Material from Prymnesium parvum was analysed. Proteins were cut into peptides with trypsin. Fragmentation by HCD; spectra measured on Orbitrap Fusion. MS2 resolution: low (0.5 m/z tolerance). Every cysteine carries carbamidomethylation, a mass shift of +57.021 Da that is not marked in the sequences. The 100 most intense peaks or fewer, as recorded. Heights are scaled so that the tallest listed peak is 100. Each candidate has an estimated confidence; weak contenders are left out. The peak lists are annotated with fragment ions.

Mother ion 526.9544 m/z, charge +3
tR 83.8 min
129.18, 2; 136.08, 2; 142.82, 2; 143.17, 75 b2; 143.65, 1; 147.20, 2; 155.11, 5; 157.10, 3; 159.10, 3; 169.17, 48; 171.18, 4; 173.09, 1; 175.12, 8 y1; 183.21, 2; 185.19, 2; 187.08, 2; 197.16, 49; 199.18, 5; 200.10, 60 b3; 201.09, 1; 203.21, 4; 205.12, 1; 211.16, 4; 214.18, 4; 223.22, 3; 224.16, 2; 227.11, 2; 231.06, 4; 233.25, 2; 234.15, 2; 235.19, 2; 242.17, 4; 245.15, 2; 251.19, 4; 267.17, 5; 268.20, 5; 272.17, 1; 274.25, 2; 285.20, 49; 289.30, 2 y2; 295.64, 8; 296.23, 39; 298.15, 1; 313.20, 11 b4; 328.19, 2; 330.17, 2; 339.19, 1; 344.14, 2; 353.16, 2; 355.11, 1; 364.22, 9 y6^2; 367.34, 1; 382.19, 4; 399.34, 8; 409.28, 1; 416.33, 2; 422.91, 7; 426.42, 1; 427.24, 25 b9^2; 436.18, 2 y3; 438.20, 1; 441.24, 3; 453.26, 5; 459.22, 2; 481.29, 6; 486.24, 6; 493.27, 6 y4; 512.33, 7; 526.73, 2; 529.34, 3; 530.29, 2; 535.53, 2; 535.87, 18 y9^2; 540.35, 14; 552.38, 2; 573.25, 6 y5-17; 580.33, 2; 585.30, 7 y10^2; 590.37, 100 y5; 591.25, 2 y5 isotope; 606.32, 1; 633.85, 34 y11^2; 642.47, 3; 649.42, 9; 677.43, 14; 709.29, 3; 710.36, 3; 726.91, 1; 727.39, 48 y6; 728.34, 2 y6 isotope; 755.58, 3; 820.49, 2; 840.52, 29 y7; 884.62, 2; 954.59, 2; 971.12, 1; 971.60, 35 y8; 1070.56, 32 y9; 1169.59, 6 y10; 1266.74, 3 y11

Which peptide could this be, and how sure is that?
AAGIPVVMLHPGFNR (99%)